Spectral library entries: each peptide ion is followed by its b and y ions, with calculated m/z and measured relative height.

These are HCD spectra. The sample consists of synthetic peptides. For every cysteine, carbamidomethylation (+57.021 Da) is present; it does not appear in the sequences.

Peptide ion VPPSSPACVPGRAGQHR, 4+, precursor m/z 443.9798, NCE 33
-----
> 175.119 19 = y1
> 197.128 7 = b2
> 293.495 6 = y8^3
> 312.178 1 = y2
> 391.212 5 = y7^2
> 435.891 2 = y12^3
> 439.739 100 = y8^2
> 440.236 44 = y3
> 468.245 9 = b5
> 489.273 15 = y9^2
> 497.258 1 = y4
> 526.264 1 = y15^3
> 565.298 1 = b6
> 568.295 6 = y5
> 569.288 26 = y10^2
> 604.807 8 = y11^2
> 636.335 7 = b7
> 653.333 17 = y12^2
> 696.849 10 = y13^2
> 731.367 2 = b15^2
> 740.365 16 = y14^2
> 788.892 2 = y15^2
> 796.366 4 = b8
> 878.470 1 = y8
-----

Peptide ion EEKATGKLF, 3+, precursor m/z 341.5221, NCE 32
-----
> 166.086 100 = y1
> 279.170 65 = y2
> 382.737 4 = y7^2
> 407.265 27 = y3
> 429.240 11 = b8^2
> 458.225 10 = b4
> 464.287 72 = y4
> 565.334 10 = y5
> 636.372 6 = y6
-----

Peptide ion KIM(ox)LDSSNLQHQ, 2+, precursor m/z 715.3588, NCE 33
-----
> 147.076 100 = y1
> 242.186 8 = b2
> 284.135 43 = y2
> 389.222 3 = b3
> 412.194 4 = y3
> 617.333 7 = b5
> 642.324 18 = b11^2
> 651.311 9 = y11^2
> 813.385 10 = y7
> 905.440 11 = b8
> 928.412 7 = y8
> 1018.524 5 = b9
> 1041.496 7 = y9
> 1146.582 12 = b10
> 1188.531 6 = y10
> 1283.641 3 = b11
-----

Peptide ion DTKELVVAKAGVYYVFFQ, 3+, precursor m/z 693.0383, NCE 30
-----
> 147.076 100 = y1
> 217.082 2 = b2
> 294.145 67 = y2
> 345.177 4 = b3
> 441.213 6 = y3
> 474.219 9 = b4
> 587.304 11 = b5
> 606.353 2 = b12^2
> 686.372 25 = b6
> 687.885 9 = b13^2
> 769.417 18 = b14^2
> 785.440 22 = b7
> 818.951 10 = b15^2
> 856.477 15 = b8
> 1211.699 3 = b12
-----

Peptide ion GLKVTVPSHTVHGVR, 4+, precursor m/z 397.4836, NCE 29
-----
> 171.113 3 = b2
> 175.119 15 = y1
> 234.638 5 = y4^2
> 250.166 4 = b5^2
> 330.514 30 = y9^3
> 331.209 5 = y3
> 397.219 100 = y11^3
> 403.225 21 = y7^2
> 446.741 12 = y8^2
> 468.268 11 = y4
> 495.267 44 = y9^2
> 499.324 26 = b5
> 567.336 8 = y5
> 595.325 3 = y11^2
> 598.392 7 = b6
> 668.384 12 = y6
> 805.443 3 = y7
-----

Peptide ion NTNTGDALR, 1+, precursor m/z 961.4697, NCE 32
-----
> 175.119 100 = y1
> 216.098 10 = b2
> 288.203 9 = y2
> 359.240 67 = y3
> 431.188 7 = b4
> 474.267 10 = y4
> 674.274 6 = b7
-----

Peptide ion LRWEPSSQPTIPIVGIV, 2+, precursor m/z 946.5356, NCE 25
-----
> 118.086 1 = y1
> 231.170 8 = y2
> 288.192 3 = y3
> 387.260 15 = y4
> 456.272 1 = b3
> 492.749 2 = b8^2
> 500.344 1 = y5
> 541.275 1 = b9^2
> 585.314 13 = b4
> 591.799 6 = b10^2
> 597.397 94 = y6
> 648.341 17 = b11^2
> 682.367 2 = b5
> 696.867 19 = b12^2
> 710.481 3 = y7
> 753.409 13 = b13^2
> 769.399 2 = b6
> 802.943 21 = b14^2
> 831.454 54 = b15^2
> 856.431 3 = b7
> 887.996 21 = b16^2
> 908.582 13 = y9
> 984.490 30 = b8
> 1036.640 1 = y10
> 1081.542 1 = b9
> 1182.590 5 = b10
> 1295.674 100 = b11
> 1307.757 3 = y13
> 1505.811 12 = b13
> 1604.880 4 = b14
> 1661.901 6 = b15
-----

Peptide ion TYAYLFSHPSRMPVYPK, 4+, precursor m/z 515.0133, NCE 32
-----
> 147.113 10 = y1
> 244.166 83 = y2
> 265.118 36 = b2
> 336.155 10 = b3
> 404.550 2 = y10^3
> 407.229 18 = y3
> 482.583 11 = y12^3
> 520.278 19 = y13^3
> 537.792 36 = y9^2
> 574.633 15 = y14^3
> 598.312 11 = y15^3
> 603.350 7 = y5
> 606.321 26 = y10^2
> 649.837 52 = y11^2
> 723.372 100 = y12^2
> 734.391 2 = y6
> 776.374 2 = b13^2
> 779.914 81 = y13^2
> 861.445 17 = y14^2
> 896.964 5 = y15^2
> 1074.576 38 = y9
> 1211.635 2 = y10
-----

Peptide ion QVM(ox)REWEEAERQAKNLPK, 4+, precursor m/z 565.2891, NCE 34
-----
> 147.113 35 = y1
> 228.134 5 = b2
> 244.166 100 = y2
> 357.250 11 = y3
> 428.574 4 = y11^3
> 471.293 7 = y4
> 471.588 2 = y12^3
> 477.796 6 = y8^2
> 542.317 8 = y9^2
> 577.836 25 = y10^2
> 628.662 15 = y15^3
> 634.636 2 = b15^3
> 642.357 54 = y11^2
> 660.313 6 = b5
> 677.674 27 = y16^3
> 704.681 5 = b17^3
> 706.878 37 = y12^2
> 710.697 11 = y17^3
> 799.918 7 = y13^2
> 894.428 7 = b14^2
-----

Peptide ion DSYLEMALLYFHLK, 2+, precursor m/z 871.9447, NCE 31
-----
> 147.113 9 = y1
> 203.066 11 = b2
> 260.197 17 = y2
> 366.130 84 = b3
> 397.256 60 = y3
> 479.214 33 = b4
> 544.324 52 = y4
> 568.320 3 = y9^2
> 608.256 30 = b5
> 632.842 3 = y10^2
> 689.384 9 = y11^2
> 707.388 79 = y5
> 739.297 11 = b6
> 770.915 3 = y12^2
> 810.334 25 = b7
> 814.431 1 = y13^2
> 820.472 75 = y6
> 923.418 13 = b8
> 933.556 79 = y7
> 1004.593 96 = y8
> 1036.502 5 = b9
> 1135.633 100 = y9
> 1264.676 96 = y10
> 1377.760 31 = y11
> 1483.693 1 = b12
> 1540.823 1 = y12
-----

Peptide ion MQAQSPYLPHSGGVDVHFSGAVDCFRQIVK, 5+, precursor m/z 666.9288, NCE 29
-----
> 147.113 21 = y1
> 246.181 8 = y2
> 260.106 100 = b2
> 322.216 2 = y5^2
> 331.143 33 = b3
> 459.202 11 = b4
> 475.766 20 = y7^2
> 546.234 6 = b5
> 555.284 20 = y14^3
> 588.307 54 = y15^3
> 618.332 2 = y10^2
> 643.425 3 = y5
> 646.843 6 = y11^2
> 651.309 8 = b18^3
> 690.359 28 = y12^2
> 723.006 3 = b21^3
> 726.697 18 = y20^3
> 763.893 47 = y13^2
> 772.383 23 = y21^3
> 804.734 66 = y22^3
> 832.422 11 = y14^2
> 842.429 14 = y23^3
> 881.956 9 = y15^2
> 896.783 4 = y24^3
> 929.134 25 = y25^3
> 950.524 5 = y7
> 958.145 26 = y26^3
> 1024.510 6 = y28^3
> 1046.026 4 = y19^2
> 1089.542 16 = y20^2
> 1206.598 12 = y22^2
> 1379.710 3 = y12
-----